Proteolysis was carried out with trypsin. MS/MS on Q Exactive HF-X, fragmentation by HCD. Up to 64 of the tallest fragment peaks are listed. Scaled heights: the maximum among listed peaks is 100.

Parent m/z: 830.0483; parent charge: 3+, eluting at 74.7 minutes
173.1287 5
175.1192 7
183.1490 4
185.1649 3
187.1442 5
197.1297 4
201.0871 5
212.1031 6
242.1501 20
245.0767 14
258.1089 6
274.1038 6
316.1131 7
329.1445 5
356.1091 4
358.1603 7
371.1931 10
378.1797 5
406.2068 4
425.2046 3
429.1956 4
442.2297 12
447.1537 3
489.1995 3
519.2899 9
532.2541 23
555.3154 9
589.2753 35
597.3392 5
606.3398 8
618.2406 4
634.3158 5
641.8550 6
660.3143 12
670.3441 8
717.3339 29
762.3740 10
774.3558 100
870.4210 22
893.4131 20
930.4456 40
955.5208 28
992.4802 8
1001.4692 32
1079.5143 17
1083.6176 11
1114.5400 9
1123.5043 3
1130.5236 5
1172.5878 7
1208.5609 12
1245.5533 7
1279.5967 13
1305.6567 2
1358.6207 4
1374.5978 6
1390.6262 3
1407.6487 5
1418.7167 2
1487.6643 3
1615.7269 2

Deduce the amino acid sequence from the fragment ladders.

The precursor at m/z 830.0483, charge 3+, has a neutral mass of 2487.123 Da.

y ladder from the C-terminus, baseline water + proton = 19.018:
y(n) 378.1797: +359.1619 = a stretch of undetermined residues
y(n) 532.2541: +154.0744 = a gap that may be G + P (this step gives no order)
y(n) 589.2753: +57.0212 = G
y(n) 660.3143: +71.0390 = A
y(n) 717.3339: +57.0196 = G
y(n) 774.3558: +57.0219 = G
y(n) 930.4456: +156.0898 = a gap that may be R, or G + V (this step gives no order)
y(n) 1130.5236: +200.0780 = a gap that may be A + E, or C + P (this step gives no order)
y(n) 1245.5533: +115.0297 = D
y(n) 1374.5978: +129.0445 = E
From the last y ion to the whole peptide (MH+): 1113.53 = a stretch of undetermined residues

Beginning at a proton (1.007), read the b ions from the N-terminus:
b2 242.1501: +241.1428 = a gap that may be L/I + Q (this step gives no order)
b3 371.1931: +129.0430 = E
b4 442.2297: +71.0366 = A
b5 555.3154: +113.0857 = L/I
b6 670.3441: +115.0287 = D
b8 870.4210: +200.0769 = a gap that may be A + E, or C + P (this step gives no order)
b9 1001.4692: +131.0482 = M
b10 1114.5400: +113.0708 = L/I
b12 1358.6207: +244.0807 = a gap that may be D + E, or M(+15.99) + P (this step gives no order)
b13 1487.6643: +129.0436 = E
b(n) 1615.7269: +128.0626 = a gap that may be Q, or A + G (this step gives no order)

The complement of y 930.4456 lies 71.03 from b 1487.6643: A
The complement of y 930.4456 lies 57.03 from b 1615.7269: G
The complement of y 774.3558 lies 99.05 from b 1615.7269: V

These singly charged ions give only part of the sequence: <gap 241.1428>EALD<gap 200.0769>MLEDEAGVGGAG<gap 154.0744><gap 359.1619>. Any L could be I.

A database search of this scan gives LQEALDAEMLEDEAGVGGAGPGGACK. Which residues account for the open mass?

LQ accounts for the 241.1428 gap (calc. 241.143).
AE accounts for the 200.0769 gap (calc. 200.080).
PG accounts for the 154.0744 gap (calc. 154.074).
GACK accounts for the 359.1619 gap (calc. 359.163).
The whole peptide comes to 2487.126 Da, against 2487.123 measured.

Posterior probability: 99%
Fragment annotation: {"EA internal": 201.0871, "GPG internal": 212.1031, "b2": 242.1501, "ED internal": 245.0767, "QE internal": 258.1089, "DAE internal": 316.1131, "QEA internal": 329.1445, "LED internal": 358.1603, "b3": 371.1931, "y4": 378.1797, "b4-NH3": 425.2046, "EALD internal": 429.1956, "b4": 442.2297, "DAEM internal": 447.1537, "MLED internal": 489.1995, "y6": 532.2541, "b5": 555.3154, "y7": 589.2753, "y8": 660.3143, "b6": 670.3441, "y9": 717.3339, "y10": 774.3558, "b8": 870.4210, "y12": 930.4456, "b9": 1001.4692, "b10": 1114.5400, "y14": 1130.5236, "y15": 1245.5533, "b12": 1358.6207, "y16": 1374.5978, "b13": 1487.6643, "b15": 1615.7269}
Probable co-eluting peptide: TVNREELLKQAESVMQDLGSSR (3+, m/z 830.76): y1 175.1192, y4 406.2068, y5 519.2899, y6 634.3158, y7 762.3740, y8 893.4131, b8 955.5208, y9 992.4802, y10 1079.5143, b9 1083.6176, y11 1208.5609, y12 1279.5967, y13 1407.6487